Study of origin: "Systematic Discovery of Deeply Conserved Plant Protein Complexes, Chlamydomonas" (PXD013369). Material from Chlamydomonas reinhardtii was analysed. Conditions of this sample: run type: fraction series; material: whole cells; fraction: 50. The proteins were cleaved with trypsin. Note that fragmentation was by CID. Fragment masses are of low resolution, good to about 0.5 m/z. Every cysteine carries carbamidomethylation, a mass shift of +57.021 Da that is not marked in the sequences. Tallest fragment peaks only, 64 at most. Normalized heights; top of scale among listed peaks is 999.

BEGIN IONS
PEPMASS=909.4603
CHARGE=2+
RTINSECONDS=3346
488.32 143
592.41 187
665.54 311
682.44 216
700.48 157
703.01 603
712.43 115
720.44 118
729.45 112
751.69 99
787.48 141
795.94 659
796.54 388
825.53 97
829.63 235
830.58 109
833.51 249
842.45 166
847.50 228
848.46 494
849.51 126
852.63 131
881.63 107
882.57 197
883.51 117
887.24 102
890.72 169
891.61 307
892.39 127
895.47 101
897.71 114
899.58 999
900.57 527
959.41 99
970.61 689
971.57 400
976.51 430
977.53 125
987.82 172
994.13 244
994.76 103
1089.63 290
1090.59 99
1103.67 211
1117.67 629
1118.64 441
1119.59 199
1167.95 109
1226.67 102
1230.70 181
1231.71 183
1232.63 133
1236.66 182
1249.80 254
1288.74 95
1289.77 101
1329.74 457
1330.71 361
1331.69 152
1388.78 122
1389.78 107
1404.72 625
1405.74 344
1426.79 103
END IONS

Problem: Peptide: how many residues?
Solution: 16 residues long.

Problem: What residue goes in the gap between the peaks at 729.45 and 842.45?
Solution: Gap: 113.00 | Match: leucine or isoleucine (L/I) | Residue mass: 113.08

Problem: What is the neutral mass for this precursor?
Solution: 1816.906 Da; that is (m/z − 1.00728) times 2.

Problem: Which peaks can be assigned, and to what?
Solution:
592.41 → y5
720.44 → y6
848.46 → y8
976.51 → y9
1089.63 → y10
1236.66 → y11
1404.72 → y13
703.01 → y13++
795.94 → y14++
729.45 → b6
842.45 → b7
970.61 → b8
1226.67 → b11
1426.79 → b13
488.32 → y4-NH3
712.43 → b6-NH3
825.53 → b7-NH3
849.51 → y8 13C
971.57 → b8 13C
977.53 → y9 13C
1090.59 → y10 13C
1405.74 → y13 13C

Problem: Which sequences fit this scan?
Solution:
- INWPAFLQGAQSLGCR (0.99)

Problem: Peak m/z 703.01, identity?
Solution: mz=703.01; ion=y13++; description=the last 13 residues (PAFLQGAQSLGCR), charge 2+